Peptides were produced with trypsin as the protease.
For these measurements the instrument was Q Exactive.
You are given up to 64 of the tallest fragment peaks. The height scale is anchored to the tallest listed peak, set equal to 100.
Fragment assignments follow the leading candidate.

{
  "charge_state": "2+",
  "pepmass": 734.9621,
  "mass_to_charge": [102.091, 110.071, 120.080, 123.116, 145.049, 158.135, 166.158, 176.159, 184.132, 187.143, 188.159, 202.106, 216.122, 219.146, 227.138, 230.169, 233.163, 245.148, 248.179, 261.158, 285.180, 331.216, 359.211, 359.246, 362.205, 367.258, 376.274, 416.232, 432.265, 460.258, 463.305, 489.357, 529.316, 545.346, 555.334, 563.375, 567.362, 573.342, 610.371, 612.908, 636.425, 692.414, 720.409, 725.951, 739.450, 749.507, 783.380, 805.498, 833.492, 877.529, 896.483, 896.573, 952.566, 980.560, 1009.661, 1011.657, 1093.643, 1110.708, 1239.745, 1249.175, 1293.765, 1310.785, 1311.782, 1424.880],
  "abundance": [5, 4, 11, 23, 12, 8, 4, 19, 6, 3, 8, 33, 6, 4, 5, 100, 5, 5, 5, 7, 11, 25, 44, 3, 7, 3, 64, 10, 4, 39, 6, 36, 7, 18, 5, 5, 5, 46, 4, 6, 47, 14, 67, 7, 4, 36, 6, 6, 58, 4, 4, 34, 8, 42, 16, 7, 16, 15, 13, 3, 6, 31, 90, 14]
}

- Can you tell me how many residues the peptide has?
  8 residues.

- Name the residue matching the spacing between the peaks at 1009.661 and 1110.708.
  Gap 101.047: threonine (T), residue mass 101.048.

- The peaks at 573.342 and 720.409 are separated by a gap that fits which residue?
  The difference is 147.067, which corresponds to phenylalanine (F), residue mass 147.068.

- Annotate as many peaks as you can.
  {"376.274": "y1", "489.357": "y2", "636.425": "y3", "749.507": "y4", "896.573": "y5", "1009.661": "y6", "1110.708": "y7", "359.211": "b1", "460.258": "b2", "573.342": "b3", "720.409": "b4", "833.492": "b5", "980.560": "b6", "1093.643": "b7", "359.246": "y1-NH3", "555.334": "b3-H2O", "331.216": "a1", "432.265": "a2", "545.346": "a3", "692.414": "a4", "805.498": "a5", "952.566": "a6", "725.951": "precursor-H2O++", "233.163": "internal LF-CO", "261.158": "internal LF", "362.205": "internal TLF", "120.080": "imm F", "230.169": "cleaved tag"}

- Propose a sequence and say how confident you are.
  1. [+229.1629]-ETLFLFLK[+229.1629] [near certain]

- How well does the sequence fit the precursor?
  We calculate m/z 734.9626, so the error is -0.7 ppm.

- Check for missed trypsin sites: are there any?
  No missed cleavages.